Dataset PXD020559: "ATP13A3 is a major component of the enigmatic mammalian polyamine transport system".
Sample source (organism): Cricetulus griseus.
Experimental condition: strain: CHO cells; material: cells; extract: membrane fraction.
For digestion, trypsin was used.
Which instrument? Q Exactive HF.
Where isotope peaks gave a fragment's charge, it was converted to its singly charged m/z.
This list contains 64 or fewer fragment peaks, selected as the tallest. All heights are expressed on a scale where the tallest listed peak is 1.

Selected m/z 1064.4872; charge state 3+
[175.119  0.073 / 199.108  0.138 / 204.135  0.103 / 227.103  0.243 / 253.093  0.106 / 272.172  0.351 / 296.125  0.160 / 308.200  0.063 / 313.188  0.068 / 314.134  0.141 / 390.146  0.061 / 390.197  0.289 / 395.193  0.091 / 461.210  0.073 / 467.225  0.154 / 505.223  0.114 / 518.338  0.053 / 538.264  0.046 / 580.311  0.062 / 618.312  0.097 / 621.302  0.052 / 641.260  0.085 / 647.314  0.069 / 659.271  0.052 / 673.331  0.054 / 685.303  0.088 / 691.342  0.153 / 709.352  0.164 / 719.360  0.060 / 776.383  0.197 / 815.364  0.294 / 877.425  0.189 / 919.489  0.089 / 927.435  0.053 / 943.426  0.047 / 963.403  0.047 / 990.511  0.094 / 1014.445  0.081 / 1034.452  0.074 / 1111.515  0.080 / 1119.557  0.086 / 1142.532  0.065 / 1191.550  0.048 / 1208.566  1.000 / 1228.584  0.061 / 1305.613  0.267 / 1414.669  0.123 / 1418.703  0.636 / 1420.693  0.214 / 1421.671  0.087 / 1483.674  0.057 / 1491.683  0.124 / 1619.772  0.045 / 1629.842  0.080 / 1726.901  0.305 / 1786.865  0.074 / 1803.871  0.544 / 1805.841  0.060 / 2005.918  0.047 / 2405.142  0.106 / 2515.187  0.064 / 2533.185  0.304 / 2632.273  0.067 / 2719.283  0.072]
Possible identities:
1. MDPESVGASQALSDPSKADGEELTGTLDGEGK [0.99]
Modifications: none
Elemental formula: C130H211N35O56S
Precursor error: -1.9 ppm
Measured neutral mass: 3190.440 Da
Residues the ladder does not order: M1-E4, G7-A8, S9-L12, S13-D14, P15-S16, A18-D19, G20-E21, G29-E30, G31-K32
Marked peaks:
- 199.108: internal PE-CO
- 204.135: y2
- 227.103: internal PE
- 296.125: internal PES-H2O
- 313.188: internal QAL
- 314.134: internal PES
- 390.197: y4
- 505.223: y5
- 618.312: y6
- 641.260: b6-H2O
- 659.271: b6
- 719.360: y7
- 776.383: y8
- 877.425: y9
- 990.511: y10
- 1119.557: y11
- 1208.566: b24^2+
- 1305.613: y13
- 1491.683: y15
- 1619.772: y16
- 1786.865: y18-NH3
- 1803.871: y18
- 2005.918: y20
- 2405.142: y24
- 2515.187: y26-H2O
- 2533.185: y26
- 2632.273: y27
- 2719.283: y28